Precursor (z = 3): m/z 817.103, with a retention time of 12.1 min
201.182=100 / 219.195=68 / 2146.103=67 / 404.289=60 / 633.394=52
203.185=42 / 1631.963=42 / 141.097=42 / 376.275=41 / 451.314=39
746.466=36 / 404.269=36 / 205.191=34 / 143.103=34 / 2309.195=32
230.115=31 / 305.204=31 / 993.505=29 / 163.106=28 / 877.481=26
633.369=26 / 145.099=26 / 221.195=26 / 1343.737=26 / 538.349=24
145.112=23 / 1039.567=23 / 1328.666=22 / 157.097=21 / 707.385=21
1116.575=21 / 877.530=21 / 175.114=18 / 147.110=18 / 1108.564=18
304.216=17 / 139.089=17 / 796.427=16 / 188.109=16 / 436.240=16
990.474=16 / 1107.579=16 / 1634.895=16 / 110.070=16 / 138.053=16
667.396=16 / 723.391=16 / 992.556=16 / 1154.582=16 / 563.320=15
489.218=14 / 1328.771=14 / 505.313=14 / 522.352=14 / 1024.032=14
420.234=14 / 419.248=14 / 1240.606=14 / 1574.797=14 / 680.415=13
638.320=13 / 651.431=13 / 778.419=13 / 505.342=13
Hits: {"[iTRAQ8plex]-VTQIMNDK[iTRAQ8plex]DEESK[iTRAQ8plex]": "99%"}
Modified residues: an iTRAQ 8-plex tag on the N-terminus, an iTRAQ 8-plex tag on K8 and an iTRAQ 8-plex tag on K13 | Formula: C83[13C]21H177N26[15N]3O35S | Monoisotopic mass: 2448.3298 Da | Share of listed intensity explained: 17% | Cleavages seen: 8 of 12 | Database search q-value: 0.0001
Annotated peaks:
mz,ion
404.289,b1
451.314,y1
538.349,y2
633.394,b3
667.396,y3
746.466,b4
778.419,y4-H2O
796.427,y4
1343.737,y6

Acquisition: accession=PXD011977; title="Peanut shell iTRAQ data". The material is from Arachis hypogaea. Recorded for this sample: run type: fraction series; material: shell; extract: high-pH reversed-phase peptide fraction; itraq channels: mixed treatment conditions. The sample was digested using trypsin. Instrument: TripleTOF 5600.